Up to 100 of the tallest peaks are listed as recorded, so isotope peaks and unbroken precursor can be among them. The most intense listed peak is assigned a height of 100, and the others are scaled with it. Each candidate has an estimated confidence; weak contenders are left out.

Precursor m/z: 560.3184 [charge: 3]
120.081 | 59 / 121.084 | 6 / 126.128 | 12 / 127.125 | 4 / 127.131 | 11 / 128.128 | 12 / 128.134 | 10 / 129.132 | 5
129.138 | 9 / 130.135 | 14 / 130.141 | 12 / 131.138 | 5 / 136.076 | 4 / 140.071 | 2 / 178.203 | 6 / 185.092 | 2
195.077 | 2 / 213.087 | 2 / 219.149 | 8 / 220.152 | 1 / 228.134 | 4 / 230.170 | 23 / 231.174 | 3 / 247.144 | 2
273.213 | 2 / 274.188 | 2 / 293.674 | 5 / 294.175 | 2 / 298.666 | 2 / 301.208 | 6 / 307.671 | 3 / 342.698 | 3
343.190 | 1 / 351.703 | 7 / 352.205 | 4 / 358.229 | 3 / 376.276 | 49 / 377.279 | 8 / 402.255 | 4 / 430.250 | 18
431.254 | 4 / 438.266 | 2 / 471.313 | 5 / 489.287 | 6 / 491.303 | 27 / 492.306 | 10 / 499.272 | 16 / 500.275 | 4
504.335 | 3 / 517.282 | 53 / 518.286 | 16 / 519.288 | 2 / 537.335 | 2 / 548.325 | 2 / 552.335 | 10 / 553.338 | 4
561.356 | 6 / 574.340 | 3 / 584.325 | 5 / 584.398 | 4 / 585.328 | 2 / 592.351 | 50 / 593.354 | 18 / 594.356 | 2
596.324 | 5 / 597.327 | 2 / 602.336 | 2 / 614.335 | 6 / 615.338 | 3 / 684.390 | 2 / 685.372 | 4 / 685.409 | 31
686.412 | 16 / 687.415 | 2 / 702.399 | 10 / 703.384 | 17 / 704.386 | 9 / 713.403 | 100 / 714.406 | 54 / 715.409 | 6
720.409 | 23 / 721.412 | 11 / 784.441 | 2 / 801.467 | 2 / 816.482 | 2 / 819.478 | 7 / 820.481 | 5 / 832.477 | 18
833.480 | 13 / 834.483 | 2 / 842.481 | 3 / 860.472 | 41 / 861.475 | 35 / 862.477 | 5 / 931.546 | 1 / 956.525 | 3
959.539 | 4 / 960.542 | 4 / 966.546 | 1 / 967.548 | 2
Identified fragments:
376.276	y1
491.303	y2
592.351	y3
720.409	y4
819.478	y5
966.546	y6
301.208	b1
430.250	b2
517.282	b3
614.335	b4
713.403	b5
860.472	b6
959.539	b7
574.340	y3-18
702.399	y4-18
703.384	y4-17
351.703	y4-18^2
801.467	y5-18
499.272	b3-18
596.324	b4-18
273.213	a1
402.255	a2
489.287	a3
685.409	a5
832.477	a6
931.546	a7
185.092	internal SP
219.149	internal VF-28
228.134	internal VQ
247.144	internal VF
120.081	imm. F
230.170	tag ion
126.128	tag reporter
127.125	tag reporter
127.131	tag reporter
128.128	tag reporter
128.134	tag reporter
129.132	tag reporter
129.138	tag reporter
130.135	tag reporter
130.141	tag reporter
131.138	tag reporter
121.084	imm. F iso1
220.152	internal VF-28 iso1
231.174	tag ion iso1
352.205	y4-18^2 iso1
377.279	y1 iso1
431.254	b2 iso1
492.306	y2 iso1
500.275	b3-18 iso1
518.286	b3 iso1
519.288	b3 iso2
593.354	y3 iso1
594.356	y3 iso2
597.327	b4-18 iso1
615.338	b4 iso1
686.412	a5 iso1
687.415	a5 iso2
704.386	y4-17 iso1
714.406	b5 iso1
715.409	b5 iso2
721.412	y4 iso1
820.481	y5 iso1
833.480	a6 iso1
834.483	a6 iso2
861.475	b6 iso1
862.477	b6 iso2
960.542	b7 iso1
967.548	y6 iso1
Sequences that fit:
1) (+229.16)-AESPVFVQTDK(+229.16) (firm, 99%)
PTMs: a TMT 6/10/11-plex tag on the N-terminus and a TMT 6/10/11-plex tag on K11 | Molecular formula: C70[13C]8H125N15[15N]2O23 | Calculated mass: 1677.9343 Da | Cleavages seen: 10 of 10 | Observed mass: 1677.933 Da | Order not shown by the fragments: none

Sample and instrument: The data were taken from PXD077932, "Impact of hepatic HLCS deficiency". Sample origin: Mus musculus. Liver lysed in 8 M urea/TEAB, digested with LysC and trypsin, TMT 10-plex labelled, basic pH reverse-phase fractionation into 24 fractions, each run 2 h on Easy nLC 1200 with Orbitrap Fusion Lumos, HCD MS2. The sample: run type: fraction series; material: liver; genotype: Hlcs floxed; time: 24 h fasted; tmt mix: eGFP-injected control and iCre-injected Hlcs liver knockout; fraction: 1. For digestion, trypsin was used. Instrument and fragmentation method: Orbitrap Fusion Lumos, HCD.